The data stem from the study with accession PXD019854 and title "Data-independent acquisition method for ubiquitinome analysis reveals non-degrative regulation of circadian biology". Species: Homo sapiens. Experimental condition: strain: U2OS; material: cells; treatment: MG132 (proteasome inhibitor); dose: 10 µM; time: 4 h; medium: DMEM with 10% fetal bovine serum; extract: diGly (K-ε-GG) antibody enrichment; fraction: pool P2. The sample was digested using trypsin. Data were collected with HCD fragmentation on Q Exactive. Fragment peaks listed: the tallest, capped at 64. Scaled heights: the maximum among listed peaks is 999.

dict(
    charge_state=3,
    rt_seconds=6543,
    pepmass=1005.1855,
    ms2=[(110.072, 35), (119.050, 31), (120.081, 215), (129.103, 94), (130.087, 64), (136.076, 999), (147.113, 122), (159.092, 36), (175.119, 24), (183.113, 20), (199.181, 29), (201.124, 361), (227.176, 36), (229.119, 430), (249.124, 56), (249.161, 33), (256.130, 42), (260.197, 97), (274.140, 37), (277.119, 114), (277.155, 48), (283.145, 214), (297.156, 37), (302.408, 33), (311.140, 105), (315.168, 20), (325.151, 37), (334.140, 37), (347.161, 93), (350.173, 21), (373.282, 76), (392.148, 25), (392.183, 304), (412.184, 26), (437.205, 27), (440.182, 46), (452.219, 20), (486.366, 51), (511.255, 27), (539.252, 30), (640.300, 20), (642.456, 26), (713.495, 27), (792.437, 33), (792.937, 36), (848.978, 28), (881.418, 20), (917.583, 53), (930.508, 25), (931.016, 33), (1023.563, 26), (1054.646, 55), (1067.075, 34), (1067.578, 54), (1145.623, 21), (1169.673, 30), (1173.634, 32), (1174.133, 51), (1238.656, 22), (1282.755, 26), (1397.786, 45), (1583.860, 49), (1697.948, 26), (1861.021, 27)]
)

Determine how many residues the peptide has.
Length: 27 residues.

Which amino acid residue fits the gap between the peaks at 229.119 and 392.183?
gap=163.064; residue=tyrosine (Y); residue mass=163.063

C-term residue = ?
K, lysine.

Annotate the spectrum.
immonium H 110.072, immonium F 120.081, y1-H2O 129.103, y1-NH3 130.087, immonium Y 136.076, y1 147.113, immonium W 159.092, internal IL-CO 199.181, a2 201.124, internal IL 227.176, b2 229.119, internal FE-CO 249.124, internal LY-CO 249.161, internal VSS-H2O 256.130, y2 260.197, internal VSS 274.140, internal FE 277.119, internal LY 277.155, internal YF-CO 283.145, internal YF 311.140, internal FEG 334.140, internal SVY 350.173, y3 373.282, b3 392.183, internal SSVY 437.205, internal YFE 440.182, y4 486.366, a4 511.255, b4 539.252, y6 642.456, y7 713.495, y14++ 792.437, y14++ iso1 792.937, y15++ 848.978, y9 917.583, y16++ 930.508, y16++ iso1 931.016, y18++ 1023.563, y10 1054.646, y19++ 1067.075, y19++ iso1 1067.578, y11 1169.673, y22++ 1173.634, y22++ iso1 1174.133, y12 1282.755, y13 1397.786, y14 1583.860

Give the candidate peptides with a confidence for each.
* DLYFEGGVSSVYLWDLDHGFAGVILIK, probability 99%

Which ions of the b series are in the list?
b2, b3 and b4.